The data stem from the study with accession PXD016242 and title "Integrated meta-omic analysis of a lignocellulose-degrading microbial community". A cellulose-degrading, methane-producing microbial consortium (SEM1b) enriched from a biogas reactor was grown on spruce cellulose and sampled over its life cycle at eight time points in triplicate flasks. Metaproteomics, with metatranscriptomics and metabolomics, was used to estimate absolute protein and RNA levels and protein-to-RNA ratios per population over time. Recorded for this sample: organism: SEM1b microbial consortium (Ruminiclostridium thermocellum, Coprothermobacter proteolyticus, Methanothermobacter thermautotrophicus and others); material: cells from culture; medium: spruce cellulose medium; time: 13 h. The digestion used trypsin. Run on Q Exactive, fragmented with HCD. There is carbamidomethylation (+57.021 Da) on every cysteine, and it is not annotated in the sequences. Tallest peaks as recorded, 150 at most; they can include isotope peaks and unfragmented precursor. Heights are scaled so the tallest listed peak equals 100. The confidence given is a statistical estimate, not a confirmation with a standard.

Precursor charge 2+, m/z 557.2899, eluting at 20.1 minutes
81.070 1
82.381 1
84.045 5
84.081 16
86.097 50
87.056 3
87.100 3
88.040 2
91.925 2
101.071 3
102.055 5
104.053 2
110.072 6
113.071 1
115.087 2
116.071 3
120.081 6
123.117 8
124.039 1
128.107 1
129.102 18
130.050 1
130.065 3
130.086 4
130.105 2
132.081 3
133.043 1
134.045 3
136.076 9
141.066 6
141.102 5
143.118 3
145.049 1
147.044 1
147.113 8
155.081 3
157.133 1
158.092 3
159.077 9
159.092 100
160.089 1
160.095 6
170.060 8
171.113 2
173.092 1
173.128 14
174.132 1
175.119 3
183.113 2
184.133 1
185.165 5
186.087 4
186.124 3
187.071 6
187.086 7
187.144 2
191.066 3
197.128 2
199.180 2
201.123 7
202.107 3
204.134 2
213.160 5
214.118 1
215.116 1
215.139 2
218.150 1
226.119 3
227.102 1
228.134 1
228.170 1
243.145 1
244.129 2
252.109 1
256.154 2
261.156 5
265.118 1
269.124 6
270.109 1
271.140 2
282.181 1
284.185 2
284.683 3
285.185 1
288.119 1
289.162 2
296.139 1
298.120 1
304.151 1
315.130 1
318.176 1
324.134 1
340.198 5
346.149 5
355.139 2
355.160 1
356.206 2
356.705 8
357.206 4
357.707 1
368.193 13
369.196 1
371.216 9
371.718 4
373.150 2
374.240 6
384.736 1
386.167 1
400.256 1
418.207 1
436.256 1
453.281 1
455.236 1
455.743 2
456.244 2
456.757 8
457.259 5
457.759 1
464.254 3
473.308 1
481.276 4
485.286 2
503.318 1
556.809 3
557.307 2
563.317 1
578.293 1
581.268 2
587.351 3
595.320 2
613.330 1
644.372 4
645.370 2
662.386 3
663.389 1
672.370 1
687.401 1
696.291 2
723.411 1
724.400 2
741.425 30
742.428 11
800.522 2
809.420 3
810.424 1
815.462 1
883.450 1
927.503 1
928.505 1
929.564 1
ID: GEWPGNVINK
Confidence: 0.99
PTMs: none
Elemental formula: C50H76N14O15
Error: +3.4 ppm
Explained intensity: 60%
Bond coverage: 8 of 9
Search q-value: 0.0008
From protein: S-layer domain-containing protein (Cthe_2384, A3DI07)
Residues: 143-152
Organism: Acetivibrio thermocellus
Peak annotations: 84.045 (immonium E-H2O), 84.081 (immonium K-NH3), 86.097 (immonium L/I), 87.056 (immonium N), 87.100 (immonium L/I isotope), 102.055 (immonium E), 129.102 (y1-H2O), 130.086 (y1-NH3), 147.113 (y1), 155.081 (PG internal), 159.077 (a2), 159.092 (immonium W), 160.095 (immonium W isotope), 185.165 (VI-CO internal), 186.124 (NV-CO internal), 187.071 (b2), 213.160 (VI internal), 214.118 (NV internal), 228.134 (IN internal), 243.145 (y2-H2O), 244.129 (y2-NH3), 261.156 (y2), 269.124 (PGN internal), 271.140 (GNV internal), 355.139 (b3-H2O), 368.193 (PGNV internal), 369.196 (PGNV internal isotope), 371.216 (y7²⁺), 371.718 (y7²⁺ isotope), 373.150 (b3), 374.240 (y3), 455.743 (y8-NH3²⁺), 456.244 (y8-NH3²⁺ isotope), 464.254 (y8²⁺), 473.308 (y4), 481.276 (PGNVI internal), 587.351 (y5), 595.320 (PGNVIN internal), 644.372 (y6), 645.370 (y6 isotope), 724.400 (y7-NH3), 741.425 (y7), 742.428 (y7 isotope), 927.503 (y8), 928.505 (y8 isotope)